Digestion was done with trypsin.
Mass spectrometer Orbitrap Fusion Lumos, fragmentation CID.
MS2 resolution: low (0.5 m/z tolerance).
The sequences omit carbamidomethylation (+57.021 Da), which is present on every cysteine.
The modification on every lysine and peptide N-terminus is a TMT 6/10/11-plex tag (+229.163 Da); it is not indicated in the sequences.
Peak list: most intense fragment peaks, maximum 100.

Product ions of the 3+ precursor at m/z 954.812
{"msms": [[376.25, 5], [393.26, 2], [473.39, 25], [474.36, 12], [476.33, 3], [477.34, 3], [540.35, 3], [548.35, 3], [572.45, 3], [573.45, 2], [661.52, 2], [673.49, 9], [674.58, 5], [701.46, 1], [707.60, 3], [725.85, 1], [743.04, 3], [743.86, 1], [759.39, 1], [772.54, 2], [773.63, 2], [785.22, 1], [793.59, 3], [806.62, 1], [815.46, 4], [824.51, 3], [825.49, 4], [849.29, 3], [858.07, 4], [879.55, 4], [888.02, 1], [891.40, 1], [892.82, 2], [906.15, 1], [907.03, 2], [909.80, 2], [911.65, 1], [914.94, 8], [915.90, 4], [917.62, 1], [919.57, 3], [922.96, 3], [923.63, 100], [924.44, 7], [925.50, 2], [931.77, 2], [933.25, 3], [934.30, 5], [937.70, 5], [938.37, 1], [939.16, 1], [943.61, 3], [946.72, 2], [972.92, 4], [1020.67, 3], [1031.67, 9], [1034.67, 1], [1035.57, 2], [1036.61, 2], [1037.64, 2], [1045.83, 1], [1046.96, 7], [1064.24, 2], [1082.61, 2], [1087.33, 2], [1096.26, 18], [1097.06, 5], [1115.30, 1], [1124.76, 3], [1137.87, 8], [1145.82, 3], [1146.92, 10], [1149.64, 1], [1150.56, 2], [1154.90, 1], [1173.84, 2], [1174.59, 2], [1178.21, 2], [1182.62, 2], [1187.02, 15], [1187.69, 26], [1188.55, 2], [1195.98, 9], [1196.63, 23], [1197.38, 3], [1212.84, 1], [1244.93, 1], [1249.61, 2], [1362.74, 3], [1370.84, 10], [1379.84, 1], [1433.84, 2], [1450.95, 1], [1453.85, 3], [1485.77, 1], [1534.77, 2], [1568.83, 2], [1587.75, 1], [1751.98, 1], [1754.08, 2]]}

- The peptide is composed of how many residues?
  Number of residues: 21.

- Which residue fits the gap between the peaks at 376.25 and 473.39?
  With a residue mass of 97.05, proline (P) matches the gap of 97.14.

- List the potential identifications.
  QSHLEPDTFEATQDDM[Oxidation]VTVPK 99%

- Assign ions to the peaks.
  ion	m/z
y2	473.39
b19-18^2 or b19-17^2	1187.02
b19^2	1195.98
y4	673.49
b14^2	914.94
y1	376.25
y4 13C	674.58
b5	824.51
b11^2	743.04
y6	919.57
y3	572.45
b12^2	793.59
b10^2	707.60
y5	772.54

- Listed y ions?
  y1, y2, y3, y4, y5 and y6.

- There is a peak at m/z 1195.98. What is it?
  You are looking at b19^2 at m/z 1195.98, which corresponds to the first 19 residues (QSHLEPDTFEATQDDMVTV), charge 2+.

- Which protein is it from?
  SH2 domain-containing protein 3C (SH2D3C, Q8N5H7), residues 42 to 62.